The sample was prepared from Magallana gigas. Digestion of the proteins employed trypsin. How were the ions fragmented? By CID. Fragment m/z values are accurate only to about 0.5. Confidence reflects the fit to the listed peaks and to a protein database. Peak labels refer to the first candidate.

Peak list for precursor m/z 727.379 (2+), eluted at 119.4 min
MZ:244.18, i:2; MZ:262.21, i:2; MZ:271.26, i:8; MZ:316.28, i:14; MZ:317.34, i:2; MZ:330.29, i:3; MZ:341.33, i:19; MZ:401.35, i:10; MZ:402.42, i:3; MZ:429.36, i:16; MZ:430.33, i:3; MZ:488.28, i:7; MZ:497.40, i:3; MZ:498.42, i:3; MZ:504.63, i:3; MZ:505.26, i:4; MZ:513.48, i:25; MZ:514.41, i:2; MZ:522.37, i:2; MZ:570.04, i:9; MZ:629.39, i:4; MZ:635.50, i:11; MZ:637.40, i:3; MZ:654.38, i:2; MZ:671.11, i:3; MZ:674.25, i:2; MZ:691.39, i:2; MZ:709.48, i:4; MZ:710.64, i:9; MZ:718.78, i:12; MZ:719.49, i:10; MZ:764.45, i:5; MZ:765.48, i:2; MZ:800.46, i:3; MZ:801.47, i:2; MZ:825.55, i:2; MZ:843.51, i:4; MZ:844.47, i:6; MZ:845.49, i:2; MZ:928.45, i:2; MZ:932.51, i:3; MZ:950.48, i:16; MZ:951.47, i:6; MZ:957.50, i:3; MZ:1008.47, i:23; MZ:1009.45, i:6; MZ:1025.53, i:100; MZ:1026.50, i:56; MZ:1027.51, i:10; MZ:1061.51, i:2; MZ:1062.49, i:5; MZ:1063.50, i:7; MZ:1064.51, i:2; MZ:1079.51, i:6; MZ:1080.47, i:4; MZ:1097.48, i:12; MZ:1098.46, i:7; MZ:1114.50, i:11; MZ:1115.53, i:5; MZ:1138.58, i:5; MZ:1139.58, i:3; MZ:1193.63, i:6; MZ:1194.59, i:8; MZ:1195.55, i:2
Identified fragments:
* 1025.53 = y8
* 1026.50 = y8 M+1
* 513.48 = y8 2+
* 1008.47 = y8-NH3
* 429.36 = b4
* 316.28 = b3
* 718.78 = p-H2O 2+
* 635.50 = y10 2+
* 401.35 = a4
* 570.04 = y9 2+
* 271.26 = y2-NH3
* 1009.45 = y8-NH3 M+1
* 1079.51 = b9
* 1062.49 = b9-NH3
* 1080.47 = b9 M+1
* 505.26 = y4-NH3
* 671.11 = y11 2+
* 430.33 = b4 M+1
* 498.42 = a5
* 932.51 = b8
* 654.38 = b6
* 522.37 = y4
* 928.45 = y7
* 1061.51 = b9-H2O
Best match: LAMLPQYDFSIR
Certainty: almost certain
Mods: none
Elemental formula: C67H104N16O18S
Matched intensity: 61%
Bond coverage: 8 of 11
Order not fixed by the main ion series: Y7-D8, S10-R12